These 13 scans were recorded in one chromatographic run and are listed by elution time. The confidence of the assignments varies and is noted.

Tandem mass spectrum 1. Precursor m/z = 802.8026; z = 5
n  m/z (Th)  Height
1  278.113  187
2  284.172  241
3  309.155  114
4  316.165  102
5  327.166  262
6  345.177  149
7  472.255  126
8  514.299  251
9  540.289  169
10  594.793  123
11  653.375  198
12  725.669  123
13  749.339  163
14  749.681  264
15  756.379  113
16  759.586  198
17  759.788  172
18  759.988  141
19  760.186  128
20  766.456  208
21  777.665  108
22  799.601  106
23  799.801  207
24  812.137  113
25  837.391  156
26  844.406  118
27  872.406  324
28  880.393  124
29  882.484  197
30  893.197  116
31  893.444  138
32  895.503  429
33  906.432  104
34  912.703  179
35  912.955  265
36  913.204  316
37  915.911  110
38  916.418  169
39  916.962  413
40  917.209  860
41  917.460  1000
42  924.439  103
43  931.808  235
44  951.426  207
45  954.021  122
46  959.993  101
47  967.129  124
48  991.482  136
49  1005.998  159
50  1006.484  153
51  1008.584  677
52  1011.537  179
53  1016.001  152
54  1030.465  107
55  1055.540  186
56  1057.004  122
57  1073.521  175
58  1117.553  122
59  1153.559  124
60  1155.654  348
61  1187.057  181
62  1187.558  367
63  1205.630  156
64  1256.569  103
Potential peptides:
1) TDKPAFSFQGHPEASPGPHDAAPLFNHFIELIQQHK selected as M+1 (confidence 0.85)
Annotated peaks: {"y2": 284.172, "int. PAF": 316.165, "b3-H2O": 327.166, "b3": 345.177, "int. PLFN": 472.255, "y4": 540.289, "y5": 653.375, "b21+++": 725.669, "int. PLFNHF": 756.379, "y6": 766.456, "y14++": 882.484, "y7": 895.503, "b26+++": 906.432, "y25+++": 931.808, "y8": 1008.584, "y9": 1155.654}

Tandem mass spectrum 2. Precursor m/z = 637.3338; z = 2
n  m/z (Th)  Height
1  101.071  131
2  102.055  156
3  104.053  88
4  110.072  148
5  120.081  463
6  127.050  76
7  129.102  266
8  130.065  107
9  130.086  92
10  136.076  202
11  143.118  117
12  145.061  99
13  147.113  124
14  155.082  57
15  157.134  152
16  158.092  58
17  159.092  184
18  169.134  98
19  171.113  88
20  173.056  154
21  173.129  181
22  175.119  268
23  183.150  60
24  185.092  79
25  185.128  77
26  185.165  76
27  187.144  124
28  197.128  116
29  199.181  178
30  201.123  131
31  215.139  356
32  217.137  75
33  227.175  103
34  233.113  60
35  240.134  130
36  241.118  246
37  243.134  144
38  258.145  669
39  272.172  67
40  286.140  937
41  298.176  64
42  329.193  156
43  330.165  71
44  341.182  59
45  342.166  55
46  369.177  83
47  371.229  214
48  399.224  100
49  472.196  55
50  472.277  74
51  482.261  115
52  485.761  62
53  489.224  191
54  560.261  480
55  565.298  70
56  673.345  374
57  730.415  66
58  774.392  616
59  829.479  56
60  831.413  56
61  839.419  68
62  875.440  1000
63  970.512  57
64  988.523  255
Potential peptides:
1) N[Deamidated]GLLTTLAC[Carbamidomethyl]GPR (confidence 0.98)
Annotated peaks: {"int. GL-CO": 143.118, "a2": 145.061, "int. GP": 155.082, "int. LA-CO": 157.134, "y1-NH3": 158.092, "int. GL": 171.113, "b2": 173.056, "y1": 175.119, "int. LA": 185.128, "int. LT-CO": 187.144, "int. LT-H2O": 197.128, "int. LL-CO": 199.181, "int. LT": 215.139, "int. LL": 227.175, "a3": 258.145, "y2": 272.172, "b3": 286.140, "y3": 329.193, "a4": 371.229, "b4": 399.224, "y4-NH3": 472.196, "b5-H2O": 482.261, "y9-H2O++": 485.761, "y4": 489.224, "y5": 560.261, "y6": 673.345, "y7": 774.392, "y8": 875.440, "y9-H2O": 970.512, "y9": 988.523}

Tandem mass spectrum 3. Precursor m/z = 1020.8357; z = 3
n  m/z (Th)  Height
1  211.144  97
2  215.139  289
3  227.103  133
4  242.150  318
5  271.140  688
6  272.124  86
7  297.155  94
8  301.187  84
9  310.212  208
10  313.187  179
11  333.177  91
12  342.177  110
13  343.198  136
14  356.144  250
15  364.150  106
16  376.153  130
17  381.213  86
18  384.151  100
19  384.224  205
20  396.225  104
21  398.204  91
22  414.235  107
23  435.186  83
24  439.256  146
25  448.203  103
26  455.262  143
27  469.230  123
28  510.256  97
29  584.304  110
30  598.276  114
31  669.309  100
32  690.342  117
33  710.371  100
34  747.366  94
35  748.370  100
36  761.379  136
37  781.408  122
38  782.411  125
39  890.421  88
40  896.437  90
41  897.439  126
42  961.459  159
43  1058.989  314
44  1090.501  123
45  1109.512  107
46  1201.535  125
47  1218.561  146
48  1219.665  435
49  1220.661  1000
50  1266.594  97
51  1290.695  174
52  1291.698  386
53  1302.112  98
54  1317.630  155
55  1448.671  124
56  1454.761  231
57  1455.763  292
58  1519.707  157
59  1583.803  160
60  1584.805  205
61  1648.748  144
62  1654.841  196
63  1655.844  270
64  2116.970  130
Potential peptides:
1) ITIQASGGLTPEEIEAMVQEAEANKDADK selected as M+2 (confidence 0.98)
Annotated peaks: {"b2": 215.139, "int. AEA": 272.124, "b3-H2O": 310.212, "int. IQA": 313.187, "y3": 333.177, "int. TIQ": 343.198, "int. PEE": 356.144, "int. TIQA": 414.235, "b4-NH3": 439.256, "y4": 448.203, "int. PEEI": 469.230, "int. PEEIE": 598.276, "int. PEEIEA": 669.309, "y6": 690.342, "y7": 761.379, "y8": 890.421, "y9": 961.459, "y19++": 1058.989, "y10": 1090.501, "y20++": 1109.512, "y11-NH3": 1201.535, "y11": 1218.561, "y24++": 1266.594, "y25++": 1302.112, "y12": 1317.630, "y13": 1448.671, "y14": 1519.707, "y15": 1648.748, "y19": 2116.970}

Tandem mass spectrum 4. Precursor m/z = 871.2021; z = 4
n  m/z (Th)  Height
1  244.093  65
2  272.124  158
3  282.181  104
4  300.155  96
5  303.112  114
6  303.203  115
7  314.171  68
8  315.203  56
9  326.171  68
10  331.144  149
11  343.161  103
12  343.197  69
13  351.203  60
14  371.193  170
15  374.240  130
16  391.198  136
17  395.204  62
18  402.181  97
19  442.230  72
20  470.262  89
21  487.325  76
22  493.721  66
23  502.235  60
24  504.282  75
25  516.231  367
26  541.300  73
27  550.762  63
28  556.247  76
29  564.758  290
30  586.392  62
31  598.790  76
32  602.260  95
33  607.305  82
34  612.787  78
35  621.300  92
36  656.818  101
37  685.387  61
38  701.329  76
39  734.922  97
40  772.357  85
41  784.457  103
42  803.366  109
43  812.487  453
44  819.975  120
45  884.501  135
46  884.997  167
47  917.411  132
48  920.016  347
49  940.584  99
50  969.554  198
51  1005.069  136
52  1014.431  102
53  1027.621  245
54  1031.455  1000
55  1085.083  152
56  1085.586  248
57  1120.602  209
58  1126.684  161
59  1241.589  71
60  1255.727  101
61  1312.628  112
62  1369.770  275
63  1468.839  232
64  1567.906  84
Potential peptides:
1) VGTHGSTYGGNPLAC[Carbamidomethyl]AVAEAVVNEVSKPEVLAGVK selected as M+1 (confidence 0.99)
Annotated peaks: {"int. NE": 244.093, "int. AEA": 272.124, "int. PLA": 282.181, "int. VAE": 300.155, "int. AC[Carbamidomethyl]A": 303.112, "y3": 303.203, "int. VSK": 315.203, "int. PEV": 326.171, "int. C[Carbamidomethyl]AV": 331.144, "int. VNE": 343.161, "int. AVAE": 371.193, "y4": 374.240, "b4": 395.204, "int. AC[Carbamidomethyl]AV": 402.181, "int. VVNE": 442.230, "y5": 487.325, "b11++": 516.231, "b12-NH3++": 556.247, "b12++": 564.758, "y6": 586.392, "b13-NH3++": 612.787, "b13++": 621.300, "b14++": 656.818, "y13++": 685.387, "y14++": 734.922, "b16++": 772.357, "y15++": 784.457, "b8": 803.366, "y8": 812.487, "y16++": 819.975, "y17++": 884.501, "y17++ isotope": 884.997, "b10": 917.411, "y18++": 920.016, "y9": 940.584, "y19++": 969.554, "y20++": 1005.069, "b11-NH3": 1014.431, "y10": 1027.621, "b11": 1031.455, "y21++": 1085.083, "y21++ isotope": 1085.586, "y22++": 1120.602, "y11": 1126.684, "b13": 1241.589, "y12": 1255.727, "b14": 1312.628, "y13": 1369.770, "y14": 1468.839, "y15": 1567.906}

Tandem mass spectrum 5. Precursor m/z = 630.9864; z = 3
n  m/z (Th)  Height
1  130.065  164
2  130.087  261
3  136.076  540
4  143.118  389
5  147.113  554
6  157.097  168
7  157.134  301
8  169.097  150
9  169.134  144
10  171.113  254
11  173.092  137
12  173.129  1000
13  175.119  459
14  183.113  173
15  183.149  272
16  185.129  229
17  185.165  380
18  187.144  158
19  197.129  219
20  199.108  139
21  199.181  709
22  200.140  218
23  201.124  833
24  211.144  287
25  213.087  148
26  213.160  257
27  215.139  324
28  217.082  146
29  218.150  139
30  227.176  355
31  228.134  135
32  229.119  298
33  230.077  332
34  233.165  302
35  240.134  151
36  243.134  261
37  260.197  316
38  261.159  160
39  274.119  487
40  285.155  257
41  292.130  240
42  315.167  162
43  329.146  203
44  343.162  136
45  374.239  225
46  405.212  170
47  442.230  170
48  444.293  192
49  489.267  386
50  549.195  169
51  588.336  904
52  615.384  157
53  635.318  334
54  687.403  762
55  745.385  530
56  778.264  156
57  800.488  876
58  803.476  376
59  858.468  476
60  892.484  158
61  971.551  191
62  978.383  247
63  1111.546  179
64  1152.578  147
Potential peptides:
1) SLNDN[Deamidated]GFNDILVVDNLK (confidence 0.70)
2) SLNDNGFN[Deamidated]DILVVDNLK (confidence 0.15)
Annotated peaks, assuming the first: {"y1-NH3": 130.087, "y1": 147.113, "a2": 173.129, "b2-H2O": 183.113, "b2": 201.124, "y2": 260.197, "b3": 315.167, "int. VDN": 329.146, "int. LND": 343.162, "y3": 374.239, "int. VDNL": 442.230, "y4": 489.267, "y5": 588.336, "y6": 687.403, "y7": 800.488, "b9": 978.383}

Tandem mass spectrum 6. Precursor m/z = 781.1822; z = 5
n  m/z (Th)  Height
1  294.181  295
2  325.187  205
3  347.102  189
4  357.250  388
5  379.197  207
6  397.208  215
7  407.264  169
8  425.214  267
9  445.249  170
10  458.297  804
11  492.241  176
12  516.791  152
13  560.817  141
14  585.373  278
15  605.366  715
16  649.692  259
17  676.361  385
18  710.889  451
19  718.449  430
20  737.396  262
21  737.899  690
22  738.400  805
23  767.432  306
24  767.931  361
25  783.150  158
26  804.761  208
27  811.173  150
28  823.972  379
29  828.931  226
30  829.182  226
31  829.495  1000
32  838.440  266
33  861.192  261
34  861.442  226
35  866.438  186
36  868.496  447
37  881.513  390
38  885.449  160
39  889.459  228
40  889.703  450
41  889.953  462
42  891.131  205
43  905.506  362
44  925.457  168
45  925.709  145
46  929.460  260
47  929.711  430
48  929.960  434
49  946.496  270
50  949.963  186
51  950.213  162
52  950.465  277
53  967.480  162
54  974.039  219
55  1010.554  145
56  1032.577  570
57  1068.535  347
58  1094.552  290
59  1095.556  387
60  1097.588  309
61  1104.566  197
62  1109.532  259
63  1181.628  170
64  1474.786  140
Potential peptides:
1) DAC[Carbamidomethyl]NEALRDWSATYETAHYLLGTAAGPHPFPTIVR selected as M+1 (confidence 0.85)
Annotated peaks: {"b3": 347.102, "y10++": 560.817, "y5": 585.373, "y18+++": 649.692, "y14++": 710.889, "y15++": 767.432, "y15++ isotope": 767.931, "y16++": 823.972, "y7": 829.495, "y17++": 905.506, "y18++": 974.039, "y30+++": 1104.566}

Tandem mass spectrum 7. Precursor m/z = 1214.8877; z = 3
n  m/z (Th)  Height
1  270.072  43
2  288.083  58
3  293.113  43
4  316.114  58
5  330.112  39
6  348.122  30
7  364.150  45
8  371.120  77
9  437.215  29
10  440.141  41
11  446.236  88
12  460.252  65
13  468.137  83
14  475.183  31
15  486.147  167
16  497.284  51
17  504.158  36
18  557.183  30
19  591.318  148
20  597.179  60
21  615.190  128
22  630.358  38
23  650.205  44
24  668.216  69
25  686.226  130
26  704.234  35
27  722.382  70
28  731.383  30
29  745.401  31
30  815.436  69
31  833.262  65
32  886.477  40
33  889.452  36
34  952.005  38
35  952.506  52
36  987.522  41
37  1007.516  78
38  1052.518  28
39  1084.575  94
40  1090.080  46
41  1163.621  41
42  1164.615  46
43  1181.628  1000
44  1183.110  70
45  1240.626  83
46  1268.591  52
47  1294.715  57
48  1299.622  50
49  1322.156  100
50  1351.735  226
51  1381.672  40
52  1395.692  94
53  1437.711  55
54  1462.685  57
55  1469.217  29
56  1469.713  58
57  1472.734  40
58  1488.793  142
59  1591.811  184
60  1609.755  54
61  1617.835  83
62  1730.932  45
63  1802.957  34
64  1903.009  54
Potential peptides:
1) ESGDDEAM[Oxidation]FYDADYITALEHGLPPTAGQGIGIDR selected as M+2 (confidence 0.99)
Annotated peaks: {"int. GDD": 288.083, "int. DEA": 316.114, "int. EAM[Oxidation]-H2O": 330.112, "int. EAM[Oxidation]": 348.122, "b4-H2O": 371.120, "int. LEHG": 437.215, "y4": 460.252, "b5-H2O": 486.147, "b5": 504.158, "y12++": 591.318, "b6-H2O": 615.190, "y6": 630.358, "b7-H2O": 686.226, "b7": 704.234, "y8": 815.436, "b8-H2O": 833.262, "y9": 886.477, "y19++": 952.005, "y19++ isotope": 952.506, "y10": 987.522, "y11": 1084.575, "y21++": 1090.080, "y12-H2O": 1163.621, "y12-H2O isotope": 1164.615, "y12": 1181.628, "y23++": 1183.110, "y24++": 1240.626, "y13": 1294.715, "y25++": 1322.156, "y14": 1351.735, "y26++": 1395.692, "y27++": 1469.217, "y27++ isotope": 1469.713, "y15": 1488.793, "y16": 1617.835, "y17": 1730.932, "y19": 1903.009}

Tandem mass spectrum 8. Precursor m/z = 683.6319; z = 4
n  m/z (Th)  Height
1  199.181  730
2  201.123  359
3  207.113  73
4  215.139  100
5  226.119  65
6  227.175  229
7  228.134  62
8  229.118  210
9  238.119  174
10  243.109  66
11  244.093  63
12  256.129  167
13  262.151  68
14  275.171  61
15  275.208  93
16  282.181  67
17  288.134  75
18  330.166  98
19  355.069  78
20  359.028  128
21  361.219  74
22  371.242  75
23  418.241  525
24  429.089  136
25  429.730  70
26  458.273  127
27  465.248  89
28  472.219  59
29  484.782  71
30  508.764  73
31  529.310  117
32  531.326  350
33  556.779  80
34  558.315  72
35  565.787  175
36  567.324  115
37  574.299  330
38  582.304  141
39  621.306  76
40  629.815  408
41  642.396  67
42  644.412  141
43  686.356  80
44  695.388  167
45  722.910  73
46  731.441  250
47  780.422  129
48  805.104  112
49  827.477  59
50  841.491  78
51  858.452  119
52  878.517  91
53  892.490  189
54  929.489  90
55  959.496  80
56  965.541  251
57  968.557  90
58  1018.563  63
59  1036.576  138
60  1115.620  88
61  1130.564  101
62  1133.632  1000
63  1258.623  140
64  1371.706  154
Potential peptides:
1) LIPALYHLYASNQLPASFSILGVSR selected as M+1 (confidence 0.90)
Annotated peaks: {"a2": 199.181, "int. SI": 201.123, "b2": 227.175, "int. PAS-H2O": 238.119, "int. NQ": 243.109, "int. PAS": 256.129, "y2": 262.151, "int. IPA": 282.181, "y3": 361.219, "y4": 418.241, "y5": 531.326, "y11-H2O++": 558.315, "y11++": 567.324, "int. PALYH": 582.304, "y6": 644.412, "int. PALYHL": 695.388, "y7": 731.441, "y8": 878.517, "y9": 965.541, "y10-H2O": 1018.563, "y10": 1036.576, "y11-H2O": 1115.620, "y11": 1133.632}

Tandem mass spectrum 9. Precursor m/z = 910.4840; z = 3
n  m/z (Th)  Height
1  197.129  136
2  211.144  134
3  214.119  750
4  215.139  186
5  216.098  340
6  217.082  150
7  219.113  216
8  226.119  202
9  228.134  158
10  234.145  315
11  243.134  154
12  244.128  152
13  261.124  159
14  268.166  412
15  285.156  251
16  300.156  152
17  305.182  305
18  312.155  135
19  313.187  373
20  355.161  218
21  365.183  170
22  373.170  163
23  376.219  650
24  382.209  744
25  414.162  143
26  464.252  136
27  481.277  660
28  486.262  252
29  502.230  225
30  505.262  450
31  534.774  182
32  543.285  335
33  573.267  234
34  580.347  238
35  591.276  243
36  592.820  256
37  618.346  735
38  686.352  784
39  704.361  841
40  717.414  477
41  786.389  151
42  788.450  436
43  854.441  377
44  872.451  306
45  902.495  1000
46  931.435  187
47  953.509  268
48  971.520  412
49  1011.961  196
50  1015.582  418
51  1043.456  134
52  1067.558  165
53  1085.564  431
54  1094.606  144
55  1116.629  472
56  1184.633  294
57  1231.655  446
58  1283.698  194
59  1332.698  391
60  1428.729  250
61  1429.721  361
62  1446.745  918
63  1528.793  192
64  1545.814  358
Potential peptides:
1) EN[Deamidated]KFALPAVNVVNTDTINAVLEAASK (confidence 0.98)
Annotated peaks: {"int. TI-H2O": 197.129, "int. LP": 211.144, "int. VN": 214.119, "int. TI": 215.139, "int. NT": 216.098, "a2": 217.082, "int. FA": 219.113, "int. IN": 228.134, "y2": 234.145, "int. LE": 243.134, "y5-H2O++": 244.128, "int. PAV": 268.166, "int. AVN": 285.156, "y3": 305.182, "int. VNV": 313.187, "b3-H2O": 355.161, "b3": 373.170, "y4": 376.219, "int. PAVN": 382.209, "int. PAVNV": 481.277, "b9++": 486.262, "b4-H2O": 502.230, "y5": 505.262, "b10-NH3++": 534.774, "b10++": 543.285, "b5-H2O": 573.267, "int. PAVNVV": 580.347, "b5": 591.276, "b11++": 592.820, "y6": 618.346, "b6-H2O": 686.352, "b6": 704.361, "y7": 717.414, "y8": 788.450, "b8-H2O": 854.441, "b8": 872.451, "y9": 902.495, "b9-H2O": 953.509, "b9": 971.520, "y10": 1015.582, "b10-H2O": 1067.558, "b10": 1085.564, "y11": 1116.629, "b11": 1184.633, "y12": 1231.655, "b12": 1283.698, "y13": 1332.698, "y14-H2O": 1428.729, "y14-NH3": 1429.721, "y14": 1446.745, "y15-NH3": 1528.793, "y15": 1545.814}

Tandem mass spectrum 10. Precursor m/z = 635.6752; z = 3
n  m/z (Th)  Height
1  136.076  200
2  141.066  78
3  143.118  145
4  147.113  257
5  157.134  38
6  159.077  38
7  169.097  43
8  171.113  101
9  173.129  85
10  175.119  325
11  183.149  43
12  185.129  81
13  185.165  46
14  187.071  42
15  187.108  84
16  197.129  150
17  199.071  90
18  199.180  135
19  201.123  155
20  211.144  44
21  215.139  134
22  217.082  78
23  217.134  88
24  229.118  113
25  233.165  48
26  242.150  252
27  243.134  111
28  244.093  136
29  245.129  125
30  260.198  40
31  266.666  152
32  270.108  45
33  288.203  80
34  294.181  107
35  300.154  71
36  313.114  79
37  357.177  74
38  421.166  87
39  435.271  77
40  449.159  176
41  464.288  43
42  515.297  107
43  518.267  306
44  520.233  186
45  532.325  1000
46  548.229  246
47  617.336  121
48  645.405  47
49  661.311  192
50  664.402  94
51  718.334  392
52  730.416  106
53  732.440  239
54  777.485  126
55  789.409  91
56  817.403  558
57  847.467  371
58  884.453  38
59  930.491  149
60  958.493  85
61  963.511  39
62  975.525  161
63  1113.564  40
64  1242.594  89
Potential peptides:
1) C[Pyro-carbamidomethyl]APHVIGVLQDSLPFLR (confidence 0.70)
Annotated peaks: {"int. IG-CO": 143.118, "int. AP": 169.097, "int. IG": 171.113, "int. SL-CO": 173.129, "y1": 175.119, "int. LP-CO": 183.149, "int. SL": 201.123, "int. LP": 211.144, "int. PF-CO": 217.134, "int. LQ": 242.150, "int. QD": 244.093, "int. PF": 245.129, "y4++": 266.666, "y2": 288.203, "int. LQD": 357.177, "a4": 421.166, "y3": 435.271, "b4": 449.159, "y4-NH3": 515.297, "a5": 520.233, "y4": 532.325, "b5": 548.229, "y5": 645.405, "b6": 661.311, "b7": 718.334, "y6": 732.440, "a8": 789.409, "b8": 817.403, "y7": 847.467, "b9": 930.491, "y8-NH3": 958.493, "y8": 975.525, "b12-H2O": 1242.594}

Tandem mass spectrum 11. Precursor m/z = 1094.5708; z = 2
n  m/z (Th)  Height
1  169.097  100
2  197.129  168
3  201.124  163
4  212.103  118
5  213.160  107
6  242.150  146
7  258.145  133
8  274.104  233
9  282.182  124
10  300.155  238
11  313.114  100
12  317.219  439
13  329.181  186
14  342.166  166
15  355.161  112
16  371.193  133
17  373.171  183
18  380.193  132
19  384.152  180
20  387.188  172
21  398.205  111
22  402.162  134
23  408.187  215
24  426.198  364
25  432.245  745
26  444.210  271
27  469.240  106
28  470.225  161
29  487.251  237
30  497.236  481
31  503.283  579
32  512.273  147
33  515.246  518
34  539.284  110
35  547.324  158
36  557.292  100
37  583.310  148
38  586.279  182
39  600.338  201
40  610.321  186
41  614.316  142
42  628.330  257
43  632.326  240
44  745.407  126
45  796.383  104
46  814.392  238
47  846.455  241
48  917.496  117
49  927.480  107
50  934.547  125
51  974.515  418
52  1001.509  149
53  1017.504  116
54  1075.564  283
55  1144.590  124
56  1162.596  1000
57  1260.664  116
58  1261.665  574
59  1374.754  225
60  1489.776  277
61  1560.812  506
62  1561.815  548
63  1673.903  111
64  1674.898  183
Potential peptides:
1) AGLSDAIADLVSTGATLEAN[Deamidated]GLK (confidence 0.99)
Annotated peaks: {"int. LS": 201.124, "int. LV": 213.160, "b3": 242.150, "int. GLS": 258.145, "int. SDA": 274.104, "int. DAI": 300.155, "y3": 317.219, "b4": 329.181, "int. DAIA": 371.193, "int. GLSD": 373.171, "int. LSDA": 387.188, "b5-H2O": 426.198, "y4": 432.245, "b5": 444.210, "a6": 487.251, "b6-H2O": 497.236, "y5": 503.283, "b6": 515.246, "a7": 600.338, "b7-H2O": 610.321, "y6-H2O": 614.316, "b7": 628.330, "y6": 632.326, "y7": 745.407, "b9-H2O": 796.383, "b9": 814.392, "y8": 846.455, "y9": 917.496, "b10": 927.480, "y10": 974.515, "y11": 1075.564, "y12-H2O": 1144.590, "y12": 1162.596, "y13": 1261.665, "y14": 1374.754, "y15": 1489.776, "y16": 1560.812, "y16 isotope": 1561.815, "y17": 1673.903, "y17 isotope": 1674.898}

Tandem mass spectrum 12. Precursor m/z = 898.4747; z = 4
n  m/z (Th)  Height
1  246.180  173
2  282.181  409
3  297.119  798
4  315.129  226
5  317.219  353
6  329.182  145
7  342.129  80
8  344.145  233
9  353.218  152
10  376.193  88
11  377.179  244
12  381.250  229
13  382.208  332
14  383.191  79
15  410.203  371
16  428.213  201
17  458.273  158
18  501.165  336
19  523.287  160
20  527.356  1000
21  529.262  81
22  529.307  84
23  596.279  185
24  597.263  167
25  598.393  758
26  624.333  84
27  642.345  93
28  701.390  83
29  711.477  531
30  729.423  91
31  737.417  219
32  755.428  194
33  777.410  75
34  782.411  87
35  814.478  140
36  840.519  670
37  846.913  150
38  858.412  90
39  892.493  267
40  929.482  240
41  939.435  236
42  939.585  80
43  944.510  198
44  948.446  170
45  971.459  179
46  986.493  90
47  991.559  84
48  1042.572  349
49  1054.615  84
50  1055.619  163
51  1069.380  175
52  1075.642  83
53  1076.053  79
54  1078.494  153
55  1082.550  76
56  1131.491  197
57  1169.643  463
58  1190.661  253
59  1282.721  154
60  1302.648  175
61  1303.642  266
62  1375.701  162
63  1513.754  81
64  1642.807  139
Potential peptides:
1) EKAAELLGTM[Oxidation]QGGYNIDSLVSLLDDVELAPIAVK selected as M+2 (confidence 0.80)
2) EKAAELLGTM[Oxidation]QGGYN[Deamidated]IDSLVSLLDDVELAPIAVK selected as M+1 (confidence 0.10)
Annotated peaks, assuming the first: {"y2": 246.180, "int. LAP": 282.181, "y3": 317.219, "b3": 329.182, "int. LDD": 344.145, "int. APIA": 353.218, "int. PIAV": 381.250, "b4-H2O": 382.208, "b4-NH3": 383.191, "y5": 527.356, "b5": 529.262, "y6": 598.393, "b6-H2O": 624.333, "b6": 642.345, "y7": 711.477, "b7-H2O": 737.417, "b7": 755.428, "y8": 840.519, "b16++": 846.913, "b18-NH3++": 939.435, "y9": 939.585, "y10": 1054.615, "y10 isotope": 1055.619, "y11": 1169.643, "y12": 1282.721, "b13": 1302.648, "b13 isotope": 1303.642}

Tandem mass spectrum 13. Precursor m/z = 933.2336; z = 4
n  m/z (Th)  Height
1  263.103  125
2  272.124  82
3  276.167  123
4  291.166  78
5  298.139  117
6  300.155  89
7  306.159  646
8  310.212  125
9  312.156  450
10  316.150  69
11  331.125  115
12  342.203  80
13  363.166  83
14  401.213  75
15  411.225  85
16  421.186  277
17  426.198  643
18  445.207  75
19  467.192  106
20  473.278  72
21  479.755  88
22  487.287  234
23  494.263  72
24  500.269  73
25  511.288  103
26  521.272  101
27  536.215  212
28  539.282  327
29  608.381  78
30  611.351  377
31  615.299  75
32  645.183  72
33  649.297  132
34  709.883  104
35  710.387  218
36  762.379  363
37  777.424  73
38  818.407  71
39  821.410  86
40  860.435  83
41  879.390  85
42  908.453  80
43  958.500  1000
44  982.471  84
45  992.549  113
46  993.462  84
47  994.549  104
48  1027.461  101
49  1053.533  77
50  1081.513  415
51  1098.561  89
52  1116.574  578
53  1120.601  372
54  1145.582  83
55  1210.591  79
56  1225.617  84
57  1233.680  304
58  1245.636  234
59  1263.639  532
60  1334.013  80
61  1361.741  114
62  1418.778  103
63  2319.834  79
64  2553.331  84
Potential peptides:
1) VLTIDLHAEQIQGFFDVPVDNIFGTPVLLDDMR selected as M+2 (confidence 0.85)
Annotated peaks: {"int. FD": 263.103, "y2": 306.159, "int. PVL": 310.212, "int. DVP": 312.156, "y5-H2O++": 316.150, "int. IDL": 342.203, "int. DVPV": 411.225, "y3": 421.186, "int. PVDN": 426.198, "int. GFFD": 467.192, "y8++": 479.755, "y9-H2O++": 521.272, "y4": 536.215, "int. PVDNI": 539.282, "y5": 649.297, "b13++": 709.883, "b13++ isotope": 710.387, "y6": 762.379, "y8": 958.500, "b9": 992.549, "y10-H2O": 1098.561, "y10": 1116.574, "b10": 1120.601, "b11": 1233.680, "y11-H2O": 1245.636, "y11": 1263.639, "b12": 1361.741, "b13": 1418.778}

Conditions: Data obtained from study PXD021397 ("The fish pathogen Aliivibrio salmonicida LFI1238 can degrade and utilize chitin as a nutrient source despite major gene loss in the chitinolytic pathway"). The material is from Aliivibrio salmonicida LFI1238. The study tests whether the fish pathogen Aliivibrio salmonicida LFI1238 can degrade and use chitin despite gene decay in its chitinolytic pathway. Proteomics was done on cultures grown on beta-chitin as the sole carbon source, split into supernatant, cell pellet and substrate-bound fractions, to detect the chitinase and lytic polysaccharide monooxygenases. Conditions of this sample: strain: LFI1238; medium: minimal medium with 1% beta-chitin as sole carbon source; time: mid-exponential phase. Protease for the digest: trypsin. Instrument: Q Exactive (fragmentation by HCD).